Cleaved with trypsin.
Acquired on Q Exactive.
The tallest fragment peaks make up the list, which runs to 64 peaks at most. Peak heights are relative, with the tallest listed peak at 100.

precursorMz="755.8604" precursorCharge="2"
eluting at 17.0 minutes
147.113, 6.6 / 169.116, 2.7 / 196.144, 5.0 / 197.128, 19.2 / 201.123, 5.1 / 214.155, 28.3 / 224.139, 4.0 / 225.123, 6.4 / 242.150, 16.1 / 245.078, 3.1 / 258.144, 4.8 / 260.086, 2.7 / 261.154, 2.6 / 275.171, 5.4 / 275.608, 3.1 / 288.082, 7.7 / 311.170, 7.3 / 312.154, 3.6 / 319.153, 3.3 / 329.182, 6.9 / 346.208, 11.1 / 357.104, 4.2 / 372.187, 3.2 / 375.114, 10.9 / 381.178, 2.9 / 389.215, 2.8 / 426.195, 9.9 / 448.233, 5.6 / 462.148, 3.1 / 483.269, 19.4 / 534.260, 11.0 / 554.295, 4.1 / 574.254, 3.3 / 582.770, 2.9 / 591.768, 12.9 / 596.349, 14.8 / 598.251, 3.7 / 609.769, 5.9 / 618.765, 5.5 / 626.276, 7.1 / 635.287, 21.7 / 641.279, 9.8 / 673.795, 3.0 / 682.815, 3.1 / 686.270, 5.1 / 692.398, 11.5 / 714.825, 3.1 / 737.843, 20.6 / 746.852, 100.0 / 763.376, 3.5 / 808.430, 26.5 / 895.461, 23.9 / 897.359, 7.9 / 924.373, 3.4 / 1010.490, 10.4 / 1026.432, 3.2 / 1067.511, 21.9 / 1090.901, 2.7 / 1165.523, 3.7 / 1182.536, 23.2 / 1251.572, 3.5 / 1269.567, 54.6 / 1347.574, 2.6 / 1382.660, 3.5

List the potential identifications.
QLSN[Deamidated]GDSPDIHAQK
Probability: 99%

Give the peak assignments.
m/z 746.852: prec-H2O^2
m/z 1269.567: y12
m/z 214.155: a2
m/z 808.430: y7
m/z 895.461: y8
m/z 1182.536: y11
m/z 1067.511: y10
m/z 635.287: y12^2
m/z 483.269: y4
m/z 242.150: b2
m/z 596.349: y5
m/z 591.768: y11^2
m/z 346.208: y3
m/z 534.260: y10^2
m/z 375.114: int SN[Deamidated]GD
m/z 1010.490: y9
m/z 426.195: b4-H2O
m/z 897.359: b9-H2O
m/z 288.082: int N[Deamidated]GD
m/z 311.170: b3-H2O
m/z 626.276: y12-H2O^2
m/z 329.182: b3
m/z 147.113: y1
m/z 225.123: b2-NH3
m/z 609.769: b12-H2O^2
m/z 448.233: y8^2
m/z 275.171: y2
m/z 201.123: int LS
m/z 258.144: y2-NH3
m/z 224.139: b2-H2O
m/z 598.251: b6-H2O
m/z 312.154: b3-NH3
m/z 1382.660: y13
m/z 574.254: b11-H2O^2
m/z 673.795: b13-H2O^2
m/z 582.770: y11-H2O^2
m/z 260.086: int SN[Deamidated]G
m/z 1347.574: b13-NH3